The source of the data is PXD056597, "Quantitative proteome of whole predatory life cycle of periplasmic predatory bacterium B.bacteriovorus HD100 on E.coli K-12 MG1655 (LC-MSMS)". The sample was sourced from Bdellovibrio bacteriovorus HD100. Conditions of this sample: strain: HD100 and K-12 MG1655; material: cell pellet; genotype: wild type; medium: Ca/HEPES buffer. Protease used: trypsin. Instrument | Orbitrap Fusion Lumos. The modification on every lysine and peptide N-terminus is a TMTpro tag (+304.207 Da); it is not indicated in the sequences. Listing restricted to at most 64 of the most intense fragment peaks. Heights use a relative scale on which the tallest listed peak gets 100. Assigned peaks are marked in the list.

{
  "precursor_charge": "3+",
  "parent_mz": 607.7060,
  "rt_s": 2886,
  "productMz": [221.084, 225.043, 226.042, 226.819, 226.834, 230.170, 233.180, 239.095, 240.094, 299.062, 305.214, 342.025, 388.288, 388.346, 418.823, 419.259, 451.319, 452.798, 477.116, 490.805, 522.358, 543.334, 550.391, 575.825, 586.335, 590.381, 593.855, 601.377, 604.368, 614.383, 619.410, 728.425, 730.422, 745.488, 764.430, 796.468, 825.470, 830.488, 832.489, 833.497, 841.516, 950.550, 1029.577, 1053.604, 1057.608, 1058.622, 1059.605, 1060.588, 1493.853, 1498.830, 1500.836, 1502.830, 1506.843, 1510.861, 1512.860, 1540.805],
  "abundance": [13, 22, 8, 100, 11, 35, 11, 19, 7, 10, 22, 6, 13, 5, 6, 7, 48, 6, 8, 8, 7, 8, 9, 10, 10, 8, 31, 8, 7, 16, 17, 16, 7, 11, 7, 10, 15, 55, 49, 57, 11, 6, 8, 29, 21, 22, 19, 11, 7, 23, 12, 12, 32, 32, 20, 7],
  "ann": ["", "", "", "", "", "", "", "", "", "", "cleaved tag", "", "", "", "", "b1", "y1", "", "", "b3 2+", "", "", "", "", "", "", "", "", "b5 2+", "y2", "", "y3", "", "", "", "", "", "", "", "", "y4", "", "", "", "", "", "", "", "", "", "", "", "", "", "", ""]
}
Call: NEKLNYK (prob. 90%)
Mods: only the fixed ones
Precursor mass error: -0.9 ppm
Share of listed intensity explained: 14%
Bonds covered: 5 of 6
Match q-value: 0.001
Species: Bdellovibrio bacteriovorus
Precursor neutral mass: 1820.096 Da
Residues whose order the peaks leave open: E2-K3